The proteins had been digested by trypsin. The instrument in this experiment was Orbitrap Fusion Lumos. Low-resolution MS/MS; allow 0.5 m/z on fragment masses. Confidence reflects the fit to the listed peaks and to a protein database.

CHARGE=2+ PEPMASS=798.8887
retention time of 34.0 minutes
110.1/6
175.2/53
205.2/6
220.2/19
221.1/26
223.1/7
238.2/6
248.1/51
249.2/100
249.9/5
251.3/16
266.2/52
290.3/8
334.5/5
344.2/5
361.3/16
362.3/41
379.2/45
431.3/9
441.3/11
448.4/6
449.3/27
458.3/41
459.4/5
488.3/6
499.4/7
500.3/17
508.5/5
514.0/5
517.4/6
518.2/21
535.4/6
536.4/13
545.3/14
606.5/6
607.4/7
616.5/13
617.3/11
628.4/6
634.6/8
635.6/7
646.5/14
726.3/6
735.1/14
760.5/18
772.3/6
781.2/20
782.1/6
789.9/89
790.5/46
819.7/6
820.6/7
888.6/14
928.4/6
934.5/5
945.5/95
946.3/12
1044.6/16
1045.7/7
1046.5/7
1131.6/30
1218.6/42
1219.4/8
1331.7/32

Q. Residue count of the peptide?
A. 15 residues.

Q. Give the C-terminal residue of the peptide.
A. It is arginine (R).

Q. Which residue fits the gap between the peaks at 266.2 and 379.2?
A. Gap: 113.0 | Match: leucine or isoleucine (L/I) | Residue mass: 113.1

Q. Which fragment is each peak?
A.
175.2  y1
290.3  y2
458.3  y4
545.3  y5
646.5  y6
760.5  y7
888.6  y8
945.5  y9
1044.6  y10
1131.6  y11
1218.6  y12
1331.7  y13
735.1  y14(2+)
266.2  b2
379.2  b3
344.2  y3-NH3
441.3  y4-NH3
628.4  y6-H2O
928.4  y9-NH3
514.0  y10-H2O(2+)
249.2  b2-NH3
362.3  b3-NH3
448.4  b4-H2O
449.3  b4-NH3
535.4  b5-H2O
536.4  b5-NH3
820.6  b8-NH3
934.5  b9-NH3
238.2  a2
361.3  b3-H2O or y3
789.9  p-H2O(2+)
110.1  imm(H)
459.4  y4 13C
1045.7  y10 13C
1219.4  y12 13C

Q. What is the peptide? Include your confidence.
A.
1) QHLSSVGQNTSPADR (prob. 99%)

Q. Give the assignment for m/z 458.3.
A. It is y4 at m/z 458.3: the last 4 residues (PADR), charge 1+.